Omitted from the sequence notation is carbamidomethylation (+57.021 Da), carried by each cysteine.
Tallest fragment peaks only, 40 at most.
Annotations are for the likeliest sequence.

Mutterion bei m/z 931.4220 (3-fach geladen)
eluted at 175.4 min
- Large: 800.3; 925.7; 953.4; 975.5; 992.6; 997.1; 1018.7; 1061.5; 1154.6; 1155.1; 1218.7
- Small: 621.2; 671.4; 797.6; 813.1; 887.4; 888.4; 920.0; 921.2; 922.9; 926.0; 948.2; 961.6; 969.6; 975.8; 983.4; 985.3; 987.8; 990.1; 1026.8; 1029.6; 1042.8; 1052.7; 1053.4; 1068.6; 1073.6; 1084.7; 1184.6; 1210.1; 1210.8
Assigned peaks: 1073.6 y_9; 953.4 y_17++; 997.1 y_18++ +S; 1061.5 y_19++ +E; 1154.6 y_20++ +W; 1218.7 y_21++ +Q; 671.4 b_6; 800.3 b_7 +E; 887.4 b_8 +S; 925.7 prec-H2O+++
Possible identities:
1. GADIQWESPFGTMMPAYYALHAQAH, probability 0.90
Modifications: none | Mass error: -2.9 ppm | Bonds covered: 6 of 24 | Protein: propanoyl-CoA C-acyltransferase (dsmv_3735, S7VE61) | Location: 128-152 | Measured neutral mass: 2791.244 Da

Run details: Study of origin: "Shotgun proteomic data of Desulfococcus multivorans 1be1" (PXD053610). Source species: Desulfococcus multivorans DSM 2059. Proteogenomic study of how Desulfobacteraceae sulfate-reducing bacteria achieve nutritional versatility. Desulfococcus multivorans 1be1 was grown on many single substrates (17 conditions), and whole-cell soluble proteomes from three biological replicates per substrate were profiled by shotgun LC-MS/MS to find substrate-specific and constitutive proteins. Digestion was done with trypsin. The instrument used was Bruker Daltonics amaZon series. The fragment scans are low resolution (about ±0.5 m/z).